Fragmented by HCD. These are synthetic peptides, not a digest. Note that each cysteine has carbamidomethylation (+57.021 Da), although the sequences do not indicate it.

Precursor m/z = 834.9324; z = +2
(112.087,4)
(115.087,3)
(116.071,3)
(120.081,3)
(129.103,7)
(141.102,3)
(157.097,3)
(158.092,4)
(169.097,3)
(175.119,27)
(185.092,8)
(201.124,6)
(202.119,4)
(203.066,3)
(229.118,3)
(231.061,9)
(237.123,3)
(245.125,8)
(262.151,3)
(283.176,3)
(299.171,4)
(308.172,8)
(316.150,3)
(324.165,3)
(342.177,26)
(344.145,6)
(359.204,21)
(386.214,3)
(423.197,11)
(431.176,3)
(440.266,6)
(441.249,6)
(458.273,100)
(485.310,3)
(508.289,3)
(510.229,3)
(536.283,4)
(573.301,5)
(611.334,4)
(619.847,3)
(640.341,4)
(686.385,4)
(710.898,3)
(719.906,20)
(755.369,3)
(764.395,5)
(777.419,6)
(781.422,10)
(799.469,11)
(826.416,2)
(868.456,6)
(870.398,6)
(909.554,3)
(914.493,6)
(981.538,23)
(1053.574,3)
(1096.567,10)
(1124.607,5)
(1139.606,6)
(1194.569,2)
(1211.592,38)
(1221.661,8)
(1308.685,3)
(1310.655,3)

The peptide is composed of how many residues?
Number of residues: 15.

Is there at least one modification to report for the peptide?
No, nothing to report.

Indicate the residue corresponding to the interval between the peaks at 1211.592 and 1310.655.
The interval measures 99.063 and matches valine (V), residue mass 99.068.

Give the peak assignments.
y1+ 175.119, y2+ 262.151, y3+ 359.204, y4+ 458.273, y5+ 573.301, y6+ 686.385, y7+ 799.469, y8+ 914.493, y11++ 619.847, y13++ 719.906, y14++ 777.419, b2+ 231.061, b3+ 344.145, b4+ 431.176, b7+ 755.369, b8+ 870.398, b10+ 1096.567, b11+ 1211.592, b12+ 1310.655, y1-NH3+ 158.092, y2-NH3+ 245.125, y3-NH3+ 342.177, y4-H2O+ 440.266, y4-NH3+ 441.249, y9-NH3+ 1053.574, y10-NH3+ 1124.607, y11-NH3+ 1221.661, y11-NH3++ 611.334, y12-NH3+ 1308.685, y13-H2O++ 710.898, b11-NH3+ 1194.569, a2+ 203.066, a3+ 316.150, parent-NH3++ 826.416, PA-CO internal 141.102, SP-CO internal 157.097, PA internal 169.097, SP internal 185.092, LS internal 201.124, DL internal 229.118, imm(R-NH3) 112.087

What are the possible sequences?
DDLSPARDLLDVPSR
Confidence in the match: high

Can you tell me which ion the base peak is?
m/z 458.273 corresponds to y4+, i.e. the last 4 residues (VPSR), charge 1+.

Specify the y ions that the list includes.
y1, y2, y3, y4, y5, y6, y7, y8, y11, y13 and y14.

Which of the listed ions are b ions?
b2, b3, b4, b7, b8, b10, b11 and b12.